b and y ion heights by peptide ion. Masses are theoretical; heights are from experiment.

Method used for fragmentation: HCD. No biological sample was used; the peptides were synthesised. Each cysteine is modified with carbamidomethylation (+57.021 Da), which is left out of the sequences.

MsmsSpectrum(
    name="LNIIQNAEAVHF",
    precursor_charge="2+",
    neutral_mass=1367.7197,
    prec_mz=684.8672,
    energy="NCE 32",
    ms2={228.13: (999, "b2+"), 341.22: (360, "b3+"), 303.15: (350, "y2+"), 1028.52: (120, "y9+"), 915.43: (100, "y8+"), 787.37: (90, "y7+"), 473.25: (70, "y4+"), 402.21: (60, "y3+"), 602.29: (50, "y5+"), 673.33: (50, "y6+"), 1141.60: (30, "y10+"), 454.30: (20, "b4+"), 458.22: (10, "y8++")}
)

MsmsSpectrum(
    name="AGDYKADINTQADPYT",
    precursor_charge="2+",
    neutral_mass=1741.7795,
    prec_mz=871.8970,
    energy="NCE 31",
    ms2={380.18: (999, "y3+"), 1363.61: (589, "b13+"), 834.40: (270, "b8+"), 283.13: (240, "y2+"), 721.32: (210, "b7+"), 606.29: (160, "b6+"), 495.21: (150, "y4+"), 948.44: (100, "b9+"), 535.25: (90, "b5+"), 1248.59: (90, "b12+"), 244.09: (80, "b3+"), 1177.55: (80, "b11+"), 525.25: (70, "b10++"), 1049.49: (70, "b10+"), 407.16: (60, "b4+"), 624.80: (50, "b12++"), 682.31: (50, "b13++"), 120.07: (40, "y1+"), 1022.48: (40, "y9+"), 474.72: (30, "b9++"), 795.35: (30, "y7+"), 129.07: (10, "b2+")}
)

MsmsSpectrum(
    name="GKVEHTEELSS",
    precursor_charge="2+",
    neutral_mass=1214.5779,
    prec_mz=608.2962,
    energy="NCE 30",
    ms2={512.26: (999, "b9++"), 555.77: (989, "b10++"), 193.08: (969, "y2+"), 455.72: (779, "b8++"), 910.43: (779, "b8+"), 1023.51: (749, "b9+"), 186.12: (280, "b2+"), 551.29: (280, "b5+"), 106.05: (190, "y1+"), 781.38: (180, "b7+"), 515.74: (150, "y9++"), 652.34: (130, "b6+"), 1030.47: (130, "y9+"), 391.20: (120, "b7++"), 414.23: (100, "b4+"), 285.19: (80, "b3+"), 306.17: (80, "y3+"), 1110.54: (80, "b10+"), 802.36: (60, "y7+"), 931.40: (50, "y8+"), 564.25: (40, "y5+")}
)

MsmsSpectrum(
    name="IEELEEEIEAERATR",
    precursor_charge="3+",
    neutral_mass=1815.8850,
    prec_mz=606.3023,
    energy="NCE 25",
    ms2={787.89: (999, "y13++"), 243.13: (380, "b2+"), 852.41: (370, "y14++"), 666.82: (310, "y11++"), 723.37: (310, "y12++"), 602.30: (180, "y10++"), 372.18: (130, "b3+"), 537.78: (50, "y9++"), 473.26: (30, "y8++"), 485.26: (30, "b4+"), 416.72: (20, "y7++"), 352.20: (10, "y6++"), 614.30: (10, "b5+")}
)

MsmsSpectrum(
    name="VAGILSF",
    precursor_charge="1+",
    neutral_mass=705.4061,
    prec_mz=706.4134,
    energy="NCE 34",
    ms2={228.13: (999, "b3+"), 341.22: (709, "b4+"), 171.11: (240, "b2+"), 253.12: (210, "y2+"), 366.20: (120, "y3+"), 454.30: (100, "b5+"), 166.09: (70, "y1+"), 541.33: (20, "b6+")}
)